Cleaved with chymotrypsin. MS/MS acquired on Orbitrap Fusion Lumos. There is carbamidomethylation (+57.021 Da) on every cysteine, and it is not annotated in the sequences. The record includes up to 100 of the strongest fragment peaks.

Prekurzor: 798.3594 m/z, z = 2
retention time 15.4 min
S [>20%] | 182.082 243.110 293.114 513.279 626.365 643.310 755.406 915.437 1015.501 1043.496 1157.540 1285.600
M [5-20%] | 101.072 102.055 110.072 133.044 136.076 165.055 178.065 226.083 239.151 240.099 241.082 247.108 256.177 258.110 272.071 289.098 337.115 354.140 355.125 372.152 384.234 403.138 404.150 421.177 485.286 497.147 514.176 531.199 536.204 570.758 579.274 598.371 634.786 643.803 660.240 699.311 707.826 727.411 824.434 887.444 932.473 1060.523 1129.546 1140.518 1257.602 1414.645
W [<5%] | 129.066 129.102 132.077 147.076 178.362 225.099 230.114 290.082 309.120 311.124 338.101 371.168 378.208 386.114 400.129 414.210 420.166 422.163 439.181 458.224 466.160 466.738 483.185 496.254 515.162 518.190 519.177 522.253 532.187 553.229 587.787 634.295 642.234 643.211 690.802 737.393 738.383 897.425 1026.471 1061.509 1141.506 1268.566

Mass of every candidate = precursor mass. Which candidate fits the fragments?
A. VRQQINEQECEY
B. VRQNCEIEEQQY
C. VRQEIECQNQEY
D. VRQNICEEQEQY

Pick C, VRQEIECQNQEY. Matched b and y ions per candidate: 8 for A, 6 for B, 20 for C and 9 for D.

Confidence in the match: very strong, 99%
Fragment matches:
m/z 182.082: y1+ +Y
m/z 311.124: y2+ +E
m/z 439.181: y3+ +Q
m/z 553.229: y4+ +N
m/z 256.177: b2+ +VR
m/z 384.234: b3+ +Q
m/z 513.279: b4+ +E
m/z 626.365: b5+ +I
m/z 755.406: b6+ +E
m/z 378.208: b6++
m/z 915.437: b7+ +C
m/z 458.224: b7++
m/z 1043.496: b8+ +Q
m/z 522.253: b8++
m/z 1157.540: b9+ +N
m/z 579.274: b9++
m/z 1285.600: b10+ +Q
m/z 643.310: b10++
m/z 1414.645: b11+ +E
m/z 707.826: b11++
m/z 293.114: y2-H2O+
m/z 421.177: y3-H2O+
m/z 536.204: y4-NH3+
m/z 239.151: b2-NH3+
m/z 496.254: b4-NH3+
m/z 737.393: b6-H2O+
m/z 738.383: b6-NH3+
m/z 897.425: b7-H2O+
m/z 1026.471: b8-NH3+
m/z 1140.518: b9-NH3+
m/z 570.758: b9-NH3++
m/z 1268.566: b10-NH3+
m/z 634.295: b10-H2O++
m/z 634.786: b10-NH3++
m/z 699.311: b11-NH3++
m/z 485.286: a4+
m/z 598.371: a5+
m/z 727.411: a6+
m/z 887.444: a7+
m/z 1015.501: a8+
m/z 1129.546: a9+
m/z 1257.602: a10+
m/z 230.114: internal QE-CO
m/z 240.099: internal QE-H2O
m/z 243.110: internal QN
m/z 258.110: internal QE
m/z 272.071: internal EC-H2O
m/z 289.098: internal CQ
m/z 290.082: internal EC
m/z 354.140: internal NQE-H2O
m/z 371.168: internal QNQ
m/z 372.152: internal NQE
m/z 403.138: internal CQN
m/z 414.210: internal RQE
m/z 531.199: internal CQNQ
m/z 532.187: internal ECQN
m/z 101.072: imm. Q
m/z 102.055: imm. E
m/z 133.044: imm. C(cam)
m/z 136.076: imm. Y